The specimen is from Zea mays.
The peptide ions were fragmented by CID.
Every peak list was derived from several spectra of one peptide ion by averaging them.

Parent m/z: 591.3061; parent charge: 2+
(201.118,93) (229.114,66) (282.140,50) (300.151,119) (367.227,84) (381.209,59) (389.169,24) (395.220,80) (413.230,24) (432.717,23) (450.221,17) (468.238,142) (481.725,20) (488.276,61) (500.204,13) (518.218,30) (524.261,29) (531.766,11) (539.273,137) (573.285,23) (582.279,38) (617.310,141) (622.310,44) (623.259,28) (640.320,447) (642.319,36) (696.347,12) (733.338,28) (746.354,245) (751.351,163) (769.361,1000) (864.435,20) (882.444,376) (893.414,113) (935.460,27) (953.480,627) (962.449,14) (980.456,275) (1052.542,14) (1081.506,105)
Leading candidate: EVAIETASFSK
Confidence: 99%
Other possibilities: none
Molecular formula: C52H84N12O19
Explained intensity: 73%
Stretches of unproven order: F9-K11
Explained peaks:
  201.118 a2
  229.114 b2
  282.140 b3-H2O
  300.151 b3
  381.209 y3
  395.220 b4-H2O
  413.230 b4
  432.717 y8-H2O(2+)
  450.221 y4-H2O
  468.238 y4
  524.261 b5-H2O
  539.273 y5
  622.310 y6-H2O
  640.320 y6
  696.347 b7-H2O
  751.351 y7-H2O
  769.361 y7
  864.435 y8-H2O
  882.444 y8
  935.460 y9-H2O
  953.480 y9
  1052.542 y10